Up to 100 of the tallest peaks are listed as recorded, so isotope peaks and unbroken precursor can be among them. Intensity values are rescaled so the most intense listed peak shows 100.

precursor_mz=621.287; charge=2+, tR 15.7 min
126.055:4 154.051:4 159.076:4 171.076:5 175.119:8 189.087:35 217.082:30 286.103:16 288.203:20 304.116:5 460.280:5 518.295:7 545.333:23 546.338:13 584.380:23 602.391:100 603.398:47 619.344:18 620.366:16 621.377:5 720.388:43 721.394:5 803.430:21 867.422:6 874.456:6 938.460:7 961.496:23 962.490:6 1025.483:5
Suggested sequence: SESAM(ox)TTTELR (very strong, 99%)
Molecular formula: C48H84N14O22S
Monoisotopic mass: 1240.5605 Da
Intensity explained: 50%
Cleavages seen: 8 of 10
Precursor neutral mass: 1240.559 Da
Order taken from the database: S1-E2, T8-E9
Peak annotations:
  159.076 internal-SA
  175.119 y1
  189.087 a2
  217.082 b2
  286.103 b3-H2O
  288.203 y2
  304.116 b3
  518.295 y4
  619.344 y5
  720.388 y6
  721.394 y6 13C
  803.430 y7-CH4SO
  867.422 y7
  938.460 y8
  961.496 y9-CH4SO
  1025.483 y9

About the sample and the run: The protein sample was treated with trypsin for digestion. Mass spectrometer used: Q Exactive.